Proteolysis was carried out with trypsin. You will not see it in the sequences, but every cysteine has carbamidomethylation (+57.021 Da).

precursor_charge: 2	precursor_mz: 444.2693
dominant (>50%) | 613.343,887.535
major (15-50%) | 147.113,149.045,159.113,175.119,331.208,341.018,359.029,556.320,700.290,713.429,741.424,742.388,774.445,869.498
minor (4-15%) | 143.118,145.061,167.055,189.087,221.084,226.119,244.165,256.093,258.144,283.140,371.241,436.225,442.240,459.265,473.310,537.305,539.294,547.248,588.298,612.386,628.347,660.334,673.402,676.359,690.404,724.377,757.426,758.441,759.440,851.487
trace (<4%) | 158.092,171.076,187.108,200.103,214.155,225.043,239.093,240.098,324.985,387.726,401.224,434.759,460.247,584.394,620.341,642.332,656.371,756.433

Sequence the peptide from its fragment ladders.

The precursor has m/z 444.2693 and charge 2+, which gives a neutral mass of 886.524 Da.

The y ladder begins at 19.018 (water plus a proton) and is read from the C-terminus:
y1 147.113: +128.095 = K
y? 673.402: +526.289 = an open gap
y? 774.445: +101.043 = T
The gap from the last y ion to the whole peptide (MH+) is 113.09, which corresponds to L/I

b series from the N-terminal end, starting value H+ (1.007):
b? 371.241: +370.234 = an open gap
b? 612.386: +241.145 = a gap (could be L/I + Q, in either order)
b? 741.424: +129.038 = E
MH+ minus water minus the last b ion: 128.10 = K

From b 371.241, y 673.402 and the neutral mass: 156.10 = R

Sequence with mass gaps: LTR[241.145 Da]EK. Each L may be isoleucine.

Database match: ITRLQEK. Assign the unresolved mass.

The gap of 241.145 is LQ, calculated 241.143.
The whole peptide comes to 886.524 Da, against 886.524 measured.

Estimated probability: 98%
Fragment ions: 147.113 = y1; 673.402 = y5; 774.445 = y6; 387.726 = y6²⁺; 371.241 = b3; 612.386 = b5; 741.424 = b6; 258.144 = y2-H2O; 656.371 = y5-NH3; 756.433 = y6-H2O; 757.426 = y6-NH3; 713.429 = a6; 887.535 = prec